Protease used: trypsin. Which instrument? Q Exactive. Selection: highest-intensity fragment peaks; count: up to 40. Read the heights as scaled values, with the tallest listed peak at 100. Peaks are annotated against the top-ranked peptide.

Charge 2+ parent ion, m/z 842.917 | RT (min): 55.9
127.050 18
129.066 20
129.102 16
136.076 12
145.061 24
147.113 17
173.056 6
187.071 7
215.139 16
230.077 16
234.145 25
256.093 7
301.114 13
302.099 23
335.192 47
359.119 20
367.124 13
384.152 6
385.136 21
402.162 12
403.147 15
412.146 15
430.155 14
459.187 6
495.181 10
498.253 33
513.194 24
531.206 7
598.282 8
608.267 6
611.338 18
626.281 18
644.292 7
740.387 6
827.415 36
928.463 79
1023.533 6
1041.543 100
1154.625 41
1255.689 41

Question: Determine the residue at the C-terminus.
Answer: K, lysine.

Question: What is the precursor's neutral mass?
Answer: Using (m/z − 1.00728) × 2, the mass is 1683.819 Da.

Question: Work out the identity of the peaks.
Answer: 1041.54: y9; 928.46: y8; 335.19: y3; 1255.69: y11; 1154.63: y10; 827.42: y7; 498.25: y4; 234.15: y2; 145.06: internal-GN[Deamidated]-CO; 513.19: b6-H2O; 302.10: internal-N[Deamidated]GE; 129.07: b2; 359.12: internal-GN[Deamidated]GE; 611.34: y5; 626.28: b7-H2O; 147.11: y1; 129.10: y1-H2O; 230.08: internal-GN[Deamidated]G; 215.14: internal-TI; 403.15: internal-N[Deamidated]GET; 412.15: b5-H2O; 430.16: b5; 301.11: b4; 402.16: a5; 136.08: Imm-Y; 531.21: b6; 644.29: b7; 187.07: internal-GE; 173.06: internal-GN[Deamidated]; 740.39: y6; 1023.53: y9-H2O

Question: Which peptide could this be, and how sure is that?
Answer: {"AGN[Deamidated]GETILTSELYTSK": "95%"}

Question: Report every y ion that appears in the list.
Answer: y1, y2, y3, y4, y5, y6, y7, y8, y9, y10 and y11.